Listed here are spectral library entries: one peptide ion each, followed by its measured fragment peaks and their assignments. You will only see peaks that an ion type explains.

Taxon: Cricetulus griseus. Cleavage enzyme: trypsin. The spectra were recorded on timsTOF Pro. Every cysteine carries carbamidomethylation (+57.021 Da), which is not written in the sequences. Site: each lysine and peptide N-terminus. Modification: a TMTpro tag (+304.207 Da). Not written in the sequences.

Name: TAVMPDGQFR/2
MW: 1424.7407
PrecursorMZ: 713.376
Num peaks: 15
120.080 11 imm. F
175.119 8 y1
477.296 3 b2
507.266 15 y4
548.374 1 a3
576.366 6 b3
702.320 5 y6-17
707.404 7 b4
719.344 4 y6
833.358 2 y7-17
850.388 5 y7
919.487 4 b6
949.459 1 y8
1020.495 4 y9
1425.747 100 prec
Probability: 99%

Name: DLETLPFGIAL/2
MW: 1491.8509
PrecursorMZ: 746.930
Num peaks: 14
120.081 24 imm. F
302.148 14 int. PFG
392.244 5 a1
415.236 5 int. LPFG
420.241 13 b1
505.327 8 a2
533.325 10 b2
617.366 5 y6
662.367 27 b3
763.414 68 b4
858.490 32 b5-18
876.500 100 b5
973.552 5 b6
1177.635 12 b8
Probability: 99%